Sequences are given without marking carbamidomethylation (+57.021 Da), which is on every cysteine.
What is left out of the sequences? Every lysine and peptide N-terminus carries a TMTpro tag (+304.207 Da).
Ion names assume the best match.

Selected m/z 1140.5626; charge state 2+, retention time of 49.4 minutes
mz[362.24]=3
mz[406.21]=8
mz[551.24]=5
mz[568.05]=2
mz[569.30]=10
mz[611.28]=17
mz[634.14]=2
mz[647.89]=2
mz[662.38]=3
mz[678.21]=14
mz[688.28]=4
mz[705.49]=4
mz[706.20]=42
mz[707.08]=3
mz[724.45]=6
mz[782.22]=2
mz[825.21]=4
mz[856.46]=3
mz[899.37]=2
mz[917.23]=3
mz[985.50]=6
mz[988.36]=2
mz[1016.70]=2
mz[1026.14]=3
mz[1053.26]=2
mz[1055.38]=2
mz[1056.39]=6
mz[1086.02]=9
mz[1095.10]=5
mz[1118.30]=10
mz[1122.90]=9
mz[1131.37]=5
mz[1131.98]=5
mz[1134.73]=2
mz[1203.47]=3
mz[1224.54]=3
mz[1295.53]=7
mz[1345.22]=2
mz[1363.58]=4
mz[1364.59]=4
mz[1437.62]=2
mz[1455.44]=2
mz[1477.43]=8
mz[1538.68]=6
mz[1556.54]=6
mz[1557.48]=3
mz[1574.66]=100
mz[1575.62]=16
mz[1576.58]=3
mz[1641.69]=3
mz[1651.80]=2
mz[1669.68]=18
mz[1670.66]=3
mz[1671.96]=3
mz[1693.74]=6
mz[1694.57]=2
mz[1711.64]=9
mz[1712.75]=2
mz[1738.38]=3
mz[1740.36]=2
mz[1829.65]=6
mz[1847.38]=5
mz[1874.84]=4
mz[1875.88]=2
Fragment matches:
y2: 611.28
y3: 724.45
y4: 825.21
y5: 985.50
y6: 1056.39
y7: 1203.47
y8: 1363.58
y10: 1574.66
y11: 1711.64
y11^2+: 856.46
y12: 1874.84
b1: 406.21
b2: 569.30
b3: 706.20
b5: 917.23
b7: 1224.54
b8: 1295.53
b9: 1455.44
b11: 1669.68
b12: 1829.65
y11-18: 1693.74
b2-18: 551.24
b3-18: 688.28
b5-18: 899.37
b9-18: 1437.62
b10-18: 1538.68
b11-18: 1651.80
a3: 678.21
a11: 1641.69
b3 13C: 707.08
y8 13C: 1364.59
y10 13C: 1575.62
b11 13C: 1670.66
y11 13C: 1712.75
y12 13C: 1875.88
Possible identities:
1) TYHPNCFACTICK	confident, 99%
PTMs: only the fixed ones
Error: -1.8 ppm
Share of listed intensity explained: 75%
Bond coverage: 11 of 12
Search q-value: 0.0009
Source protein: Actin-binding LIM protein 1 (ABLIM1, O14639)
Species: Homo sapiens
Precursor neutral mass: 2279.111 Da

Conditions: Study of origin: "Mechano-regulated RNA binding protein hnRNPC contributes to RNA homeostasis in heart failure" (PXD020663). Material from Homo sapiens was analysed. The protein sample was treated with trypsin for digestion. Fragment spectra were generated by CID and measured on Orbitrap Fusion Lumos. Fragment m/z values are accurate only to about 0.5.